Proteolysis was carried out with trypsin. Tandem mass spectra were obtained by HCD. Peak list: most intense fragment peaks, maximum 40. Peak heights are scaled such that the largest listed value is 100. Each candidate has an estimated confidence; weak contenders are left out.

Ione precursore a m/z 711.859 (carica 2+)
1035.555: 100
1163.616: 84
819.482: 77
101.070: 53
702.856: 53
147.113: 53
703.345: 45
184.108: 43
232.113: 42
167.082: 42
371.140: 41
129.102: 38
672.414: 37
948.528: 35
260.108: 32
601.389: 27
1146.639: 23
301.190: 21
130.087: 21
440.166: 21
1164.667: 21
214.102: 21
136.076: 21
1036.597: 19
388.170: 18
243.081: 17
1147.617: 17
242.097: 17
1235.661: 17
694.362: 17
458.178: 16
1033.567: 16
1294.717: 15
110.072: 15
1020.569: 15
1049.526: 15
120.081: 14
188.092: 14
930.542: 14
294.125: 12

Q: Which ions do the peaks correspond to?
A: a(1) = 101.070, immonium F = 120.081, y(1)-H2O = 129.102, y(1)-NH3 = 130.087, y(1) = 147.113, a(2) = 232.113, b(2)-H2O = 242.097, b(2)-NH3 = 243.081, b(2) = 260.108, b(3)-NH3 = 371.140, b(3) = 388.170, b(4)-NH3 = 458.178, y(6) = 672.414, precursor-H2O++ = 702.856, precursor-NH3++ = 703.345, y(7) = 819.482, y(8) = 948.528, y(9) = 1035.555, y(10) = 1163.616

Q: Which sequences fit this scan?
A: QMQSEFAARLNK (prob. 0.99)

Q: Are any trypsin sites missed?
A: The sequence shows 1: after R9.